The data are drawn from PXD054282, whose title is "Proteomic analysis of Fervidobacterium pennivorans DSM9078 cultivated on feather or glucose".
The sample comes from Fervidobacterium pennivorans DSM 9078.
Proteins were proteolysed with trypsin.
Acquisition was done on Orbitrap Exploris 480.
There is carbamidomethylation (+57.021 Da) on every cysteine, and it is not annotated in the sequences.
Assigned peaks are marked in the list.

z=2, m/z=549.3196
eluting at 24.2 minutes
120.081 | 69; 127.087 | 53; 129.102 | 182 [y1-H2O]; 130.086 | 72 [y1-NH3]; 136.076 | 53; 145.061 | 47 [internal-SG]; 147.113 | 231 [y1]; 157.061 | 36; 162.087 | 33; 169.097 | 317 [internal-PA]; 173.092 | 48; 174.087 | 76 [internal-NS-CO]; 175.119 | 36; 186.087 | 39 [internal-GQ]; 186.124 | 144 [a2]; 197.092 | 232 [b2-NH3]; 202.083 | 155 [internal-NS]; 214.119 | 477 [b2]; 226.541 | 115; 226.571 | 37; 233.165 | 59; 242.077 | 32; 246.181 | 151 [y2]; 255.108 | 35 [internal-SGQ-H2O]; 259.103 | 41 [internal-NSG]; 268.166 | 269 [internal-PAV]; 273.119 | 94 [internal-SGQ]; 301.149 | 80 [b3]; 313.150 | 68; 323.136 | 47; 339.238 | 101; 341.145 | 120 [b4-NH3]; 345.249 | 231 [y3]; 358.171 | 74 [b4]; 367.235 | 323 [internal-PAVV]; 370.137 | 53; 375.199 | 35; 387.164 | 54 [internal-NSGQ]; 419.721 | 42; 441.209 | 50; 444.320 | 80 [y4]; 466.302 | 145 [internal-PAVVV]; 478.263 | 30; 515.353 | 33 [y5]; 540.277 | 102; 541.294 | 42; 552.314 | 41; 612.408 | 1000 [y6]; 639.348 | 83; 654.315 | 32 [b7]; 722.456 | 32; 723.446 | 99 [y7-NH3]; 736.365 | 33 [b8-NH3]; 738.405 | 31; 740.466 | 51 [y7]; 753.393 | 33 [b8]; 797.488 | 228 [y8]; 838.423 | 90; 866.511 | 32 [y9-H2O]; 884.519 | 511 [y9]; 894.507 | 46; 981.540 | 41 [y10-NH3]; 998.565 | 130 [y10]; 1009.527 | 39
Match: VNSGQPAVVVK (near certain, 99%)
Modified residues: none | Formula: C48H84N14O15 | Mass error: +0.5 ppm | Matched intensity: 80% | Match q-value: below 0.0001 | Protein match: Uncharacterized protein (Ferpe_1999, H9UEV4) | Protein positions: 628-638 | Protein's organism: Fervidobacterium pennivorans | Measured neutral mass: 1096.625 Da | Residues whose order the peaks leave open: none